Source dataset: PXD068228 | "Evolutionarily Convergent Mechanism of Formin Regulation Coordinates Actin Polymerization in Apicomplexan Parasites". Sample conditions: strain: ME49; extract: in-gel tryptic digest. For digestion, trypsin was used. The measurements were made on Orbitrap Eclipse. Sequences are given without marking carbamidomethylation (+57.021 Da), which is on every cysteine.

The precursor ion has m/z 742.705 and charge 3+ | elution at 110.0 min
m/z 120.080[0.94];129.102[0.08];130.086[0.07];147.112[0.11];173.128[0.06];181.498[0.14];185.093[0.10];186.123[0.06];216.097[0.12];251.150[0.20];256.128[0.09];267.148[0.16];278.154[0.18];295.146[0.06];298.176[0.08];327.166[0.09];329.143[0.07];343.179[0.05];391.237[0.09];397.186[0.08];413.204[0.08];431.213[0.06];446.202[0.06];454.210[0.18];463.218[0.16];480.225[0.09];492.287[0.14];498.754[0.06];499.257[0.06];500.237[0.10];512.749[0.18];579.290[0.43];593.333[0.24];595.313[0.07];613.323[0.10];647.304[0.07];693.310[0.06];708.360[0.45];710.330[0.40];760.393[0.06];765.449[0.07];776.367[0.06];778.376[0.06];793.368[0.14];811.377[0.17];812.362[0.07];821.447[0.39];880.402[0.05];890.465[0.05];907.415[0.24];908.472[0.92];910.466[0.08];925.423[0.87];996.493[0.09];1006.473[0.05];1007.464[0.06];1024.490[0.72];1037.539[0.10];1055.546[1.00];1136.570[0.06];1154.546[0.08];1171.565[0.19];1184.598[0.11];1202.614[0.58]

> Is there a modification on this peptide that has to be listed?
The answer is no.

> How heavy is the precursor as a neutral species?
By the relation M = (m/z − 1.00728) × 3, M is 2225.093 Da.

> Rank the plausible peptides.
1. LHNDVMTNVFFSLDTTLMK (prob. 99%)

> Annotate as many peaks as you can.
y(9) (1055.55) | F immonium (120.08) | y(8) (908.47) | b(8) (925.42) | b(9) (1024.49) | y(10) (1202.61) | y(6) (708.36) | b(5) (579.29) | b(6) (710.33) | y(7) (821.45) | b(8)-H2O (907.42) | y(5) (593.33) | b(2) (251.15) | b(10) (1171.57) | y(2) (278.15) | b(8)-H2O²⁺ (454.21) | b(9)²⁺ (512.75) | b(7) (811.38) | b(8)²⁺ (463.22) | internal-FF-CO (267.15) | b(7)-H2O (793.37) | y(4) (492.29) | internal-TN (216.10) | y(1) (147.11) | y(10)-H2O (1184.60) | y(9)-H2O (1037.54) | b(4) (480.23) | y(3) (391.24) | a(9) (996.49) | y(1)-H2O (129.10) | b(7)-H2O²⁺ (397.19) | y(1)-NH3 (130.09) | internal-NDV (329.14) | b(9)-NH3 (1007.46) | b(6)-NH3 (693.31) | internal-FF (295.15) | internal-LDTT (431.21) | y(8)-H2O (890.47) | b(9)-H2O (1006.47)

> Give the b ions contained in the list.
b2, b4, b5, b6, b7, b8, b9 and b10.

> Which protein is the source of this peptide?
Rhoptry neck protein RON5 (RON5, S8ERS3), residues 809 to 827.

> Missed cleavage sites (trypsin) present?
Zero missed sites.